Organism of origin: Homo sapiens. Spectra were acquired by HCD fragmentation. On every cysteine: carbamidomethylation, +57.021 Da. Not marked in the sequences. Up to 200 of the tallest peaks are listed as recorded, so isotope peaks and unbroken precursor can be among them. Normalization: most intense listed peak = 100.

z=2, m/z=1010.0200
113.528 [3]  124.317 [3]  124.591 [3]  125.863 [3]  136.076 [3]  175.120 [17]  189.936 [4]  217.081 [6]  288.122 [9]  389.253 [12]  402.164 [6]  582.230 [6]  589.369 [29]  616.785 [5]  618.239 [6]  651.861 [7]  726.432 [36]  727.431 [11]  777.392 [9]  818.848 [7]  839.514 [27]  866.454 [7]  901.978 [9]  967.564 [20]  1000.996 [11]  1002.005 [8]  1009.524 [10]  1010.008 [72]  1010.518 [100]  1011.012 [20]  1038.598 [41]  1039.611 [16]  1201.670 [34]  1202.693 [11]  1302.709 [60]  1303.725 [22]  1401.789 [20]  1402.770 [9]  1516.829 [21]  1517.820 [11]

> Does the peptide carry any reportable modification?
Negative.

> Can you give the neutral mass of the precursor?
A neutral mass of 2018.025 Da follows from (m/z − 1.00728) × 2.

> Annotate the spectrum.
175.120 y1, 389.253 y3, 589.369 y5, 726.432 y6, 839.514 y7, 967.564 y8, 1038.598 y9, 1201.670 y10, 1302.709 y11, 651.861 y11(2+), 1401.789 y12, 1516.829 y13, 866.454 y15(2+), 901.978 y16(2+), 217.081 b2, 288.122 b3, 618.239 b6, 1000.996 prec-18(2+), 1010.008 prec(2+), 402.164 internal ASQD, 136.076 immonium Y, 727.431 y6 iso1, 1010.518 prec(2+) iso1, 1011.012 prec(2+) iso2, 1517.820 y13 iso1

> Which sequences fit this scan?
1) SEASQDVTYAQLHSLTLR (0.99)

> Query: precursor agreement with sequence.
Referenced to the computed m/z of 1010.0107, the error is +9.2 ppm.

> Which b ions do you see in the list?
b2, b3 and b6.

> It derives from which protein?
Leukocyte immunoglobulin-like receptor subfamily B member 3 (LILRB3, O75022), residues 587 to 604.

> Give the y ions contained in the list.
y1, y3, y5, y6, y7, y8, y9, y10, y11, y12, y13, y15 and y16.